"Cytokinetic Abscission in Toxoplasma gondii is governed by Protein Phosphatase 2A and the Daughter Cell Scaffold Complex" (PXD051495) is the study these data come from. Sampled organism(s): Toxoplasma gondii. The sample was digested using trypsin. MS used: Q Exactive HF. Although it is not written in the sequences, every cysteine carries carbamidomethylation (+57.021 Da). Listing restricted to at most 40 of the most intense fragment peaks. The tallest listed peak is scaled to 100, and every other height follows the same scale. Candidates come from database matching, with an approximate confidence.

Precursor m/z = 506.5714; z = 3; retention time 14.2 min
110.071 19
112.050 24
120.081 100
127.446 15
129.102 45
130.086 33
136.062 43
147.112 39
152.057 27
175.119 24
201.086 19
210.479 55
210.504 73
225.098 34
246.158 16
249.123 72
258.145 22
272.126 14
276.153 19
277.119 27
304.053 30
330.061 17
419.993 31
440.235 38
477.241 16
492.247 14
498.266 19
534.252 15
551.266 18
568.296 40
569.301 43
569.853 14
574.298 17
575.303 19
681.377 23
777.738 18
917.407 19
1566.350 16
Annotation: y1 +R at 175.12, y2 +A at 246.16, y4 +GH at 440.24, y5 +Q at 568.30, y6 +I at 681.38, y10 2+ at 492.25, b2 +FE at 277.12, y5-NH3 at 551.27, a2 at 249.12, Imm-H at 110.07, Imm-F at 120.08
First choice: FEEEGGSTIQGHAR
Match confidence: 99%
Mods: none | Elemental formula: C63H96N20O24 | Calculated monoisotopic mass: 1516.6906 Da | Error: +1.1 ppm | Intensity explained: 35% | Backbone bonds with an ion: 7 of 13 | Protein's organism: Toxoplasma gondii | Measured neutral mass: 1516.692 Da | Order taken from the database: F1-E2, G5-T8, G11-H12